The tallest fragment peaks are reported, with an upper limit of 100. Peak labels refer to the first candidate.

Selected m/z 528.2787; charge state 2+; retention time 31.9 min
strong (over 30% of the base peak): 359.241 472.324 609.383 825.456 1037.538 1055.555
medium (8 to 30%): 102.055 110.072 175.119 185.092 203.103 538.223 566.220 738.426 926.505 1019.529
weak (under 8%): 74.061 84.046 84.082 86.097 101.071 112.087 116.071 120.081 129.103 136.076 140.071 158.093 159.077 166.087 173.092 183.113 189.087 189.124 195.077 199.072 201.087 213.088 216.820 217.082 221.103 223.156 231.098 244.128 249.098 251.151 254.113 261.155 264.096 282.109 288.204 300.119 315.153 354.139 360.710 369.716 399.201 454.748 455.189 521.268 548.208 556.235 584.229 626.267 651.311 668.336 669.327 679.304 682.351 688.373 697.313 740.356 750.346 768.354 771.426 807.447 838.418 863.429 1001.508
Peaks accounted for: 609.383 = y5, 825.456 = y7, 1055.555 = p, 359.241 = y3, 472.324 = y4, 926.505 = y8, 175.119 = y1, 566.220 = b5-18, 110.072 = imm. H, 738.426 = y6, 102.055 = a1, 203.103 = a2, 86.097 = imm. L/I, 213.088 = b2-18, 750.346 = b7-18, 288.204 = y2, 679.304 = b6-18, 807.447 = y7-18, 84.046 = imm. E-18, 231.098 = b2, 584.229 = b5, 300.119 = b3-18, 74.061 = imm. T, 199.072 = SE-18 internal, 217.082 = SE internal, 360.710 = y6-18^2, 369.716 = y6^2, 223.156 = HI-28 internal, 697.313 = b6, 354.139 = SEH internal, 556.235 = a5, 189.087 = TS internal, 251.151 = HI internal, 158.093 = y1-17, 112.087 = imm. R-17, 863.429 = b8-18, 768.354 = b7, 454.748 = y8-18^2, 455.189 = TSEH internal, 740.356 = a7
Likeliest peptide: ETSEHIAIR (99%)
Modifications: none | Error: +2.0 ppm | Cleavages seen: 8 of 8 | Protein: Synemin (SYNM, O15061) | Residues: 1412-1420 | Taxon: Homo sapiens | Observed mass: 1054.543 Da

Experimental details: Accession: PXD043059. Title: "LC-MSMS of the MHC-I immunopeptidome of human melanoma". Species: Homo sapiens. Recorded for this sample: extract: MHC class I immunoprecipitated peptides. No digest: the peptides were measured without adding a protease. The data come from orbitrap.